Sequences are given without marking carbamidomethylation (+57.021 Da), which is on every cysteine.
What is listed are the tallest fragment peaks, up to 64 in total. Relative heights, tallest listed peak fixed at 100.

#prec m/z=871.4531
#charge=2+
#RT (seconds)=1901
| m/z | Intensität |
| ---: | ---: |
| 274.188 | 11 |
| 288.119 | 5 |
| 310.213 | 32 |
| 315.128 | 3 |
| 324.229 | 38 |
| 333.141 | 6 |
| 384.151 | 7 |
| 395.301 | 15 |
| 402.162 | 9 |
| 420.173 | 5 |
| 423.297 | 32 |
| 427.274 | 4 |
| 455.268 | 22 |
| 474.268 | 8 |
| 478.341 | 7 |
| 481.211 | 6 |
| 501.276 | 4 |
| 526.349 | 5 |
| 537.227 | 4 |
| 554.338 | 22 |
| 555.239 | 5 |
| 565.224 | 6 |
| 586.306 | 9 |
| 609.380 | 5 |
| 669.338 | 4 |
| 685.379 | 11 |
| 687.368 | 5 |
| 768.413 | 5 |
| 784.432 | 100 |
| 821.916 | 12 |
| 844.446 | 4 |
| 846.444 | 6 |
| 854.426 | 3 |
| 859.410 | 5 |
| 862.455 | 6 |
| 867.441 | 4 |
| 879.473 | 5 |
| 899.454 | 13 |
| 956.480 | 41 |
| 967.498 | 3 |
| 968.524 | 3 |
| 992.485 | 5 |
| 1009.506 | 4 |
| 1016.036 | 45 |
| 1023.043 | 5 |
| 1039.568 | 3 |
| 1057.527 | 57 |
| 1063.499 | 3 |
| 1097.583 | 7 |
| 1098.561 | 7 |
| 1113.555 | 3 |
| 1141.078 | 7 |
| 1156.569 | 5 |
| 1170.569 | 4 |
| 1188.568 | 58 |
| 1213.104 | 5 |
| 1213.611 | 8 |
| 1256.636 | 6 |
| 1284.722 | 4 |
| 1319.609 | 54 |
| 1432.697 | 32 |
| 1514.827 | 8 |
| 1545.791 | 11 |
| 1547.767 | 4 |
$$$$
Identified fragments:
274.188: y2
474.268: y4
784.432: y7
899.454: y8
956.480: y9
1057.527: y10
1188.568: y11
1319.609: y12
1432.697: y13
1545.791: y14
821.916: y15^2
310.213: b3
423.297: b4
554.338: b5
685.379: b6
768.413: b7-18
395.301: a4
862.455: precursor-18^2
324.229: int. PIL
384.151: int. GDPN
455.268: int. PILM
586.306: int. PILMM
First choice: VPILMMTGDPNVAEVR
Conf.: almost certain, 99%
Modified residues: none
Precursor error: +0.8 ppm
Matched intensity: 70%
Cleavages seen: 11 of 15
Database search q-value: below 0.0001
Protein match: Response regulator (MXAN_6046, Q1CZJ2)
Position in protein: 109-124
Neutral mass: 1740.892 Da

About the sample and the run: The specimen is from Myxococcus xanthus DK 1622. Digestion protease: trypsin. MS instrument: Orbitrap Exploris 480 | fragmentation: HCD.